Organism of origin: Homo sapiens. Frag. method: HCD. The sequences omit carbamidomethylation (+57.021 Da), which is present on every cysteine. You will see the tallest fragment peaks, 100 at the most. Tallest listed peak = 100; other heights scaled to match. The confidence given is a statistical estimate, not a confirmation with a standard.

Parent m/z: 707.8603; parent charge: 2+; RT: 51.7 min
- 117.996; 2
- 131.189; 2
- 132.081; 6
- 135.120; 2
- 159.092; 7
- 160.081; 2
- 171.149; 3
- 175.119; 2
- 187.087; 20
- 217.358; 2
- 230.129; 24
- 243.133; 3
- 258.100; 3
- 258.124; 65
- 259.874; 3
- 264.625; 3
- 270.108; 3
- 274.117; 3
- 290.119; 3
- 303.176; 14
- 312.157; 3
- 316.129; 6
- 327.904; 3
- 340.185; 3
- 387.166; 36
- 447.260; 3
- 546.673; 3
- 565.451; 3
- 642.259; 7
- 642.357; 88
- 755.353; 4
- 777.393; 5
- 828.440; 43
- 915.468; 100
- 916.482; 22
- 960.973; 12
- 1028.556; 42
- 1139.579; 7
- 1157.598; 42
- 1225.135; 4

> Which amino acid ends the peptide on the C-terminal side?
Arginine, i.e. R.

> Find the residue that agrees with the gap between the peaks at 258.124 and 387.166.
Observed 129.042, residue mass 129.043, matched to glutamate (E).

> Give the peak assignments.
| m/z | ion |
|---|---|
| 175.119 | y1 |
| 303.176 | y2 |
| 642.357 | y5 |
| 828.440 | y6 |
| 915.468 | y7 |
| 1028.556 | y8 |
| 1157.598 | y9 |
| 258.124 | b2 |
| 387.166 | b3 |
| 1139.579 | y9-H2O |
| 755.353 | b6-H2O |
| 230.129 | a2 |
| 243.133 | int. EI |
| 274.117 | int. SW |
| 316.129 | int. WE |
| 340.185 | int. PLE |
| 159.092 | immonium W |

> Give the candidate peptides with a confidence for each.
AWEISWPLEQR
Match probability: 99%
Other candidates: none close

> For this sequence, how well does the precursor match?
Since the calculated m/z is 707.8593, the error works out to +1.4 ppm.

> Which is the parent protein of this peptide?
SPRY domain-containing SOCS box protein 2 (SPSB2, Q99619), residues 90 to 100.

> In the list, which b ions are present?
b2 and b3.

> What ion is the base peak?
The peak at m/z 915.468 comes from y7, that is, the last 7 residues (SWPLEQR), charge 1+.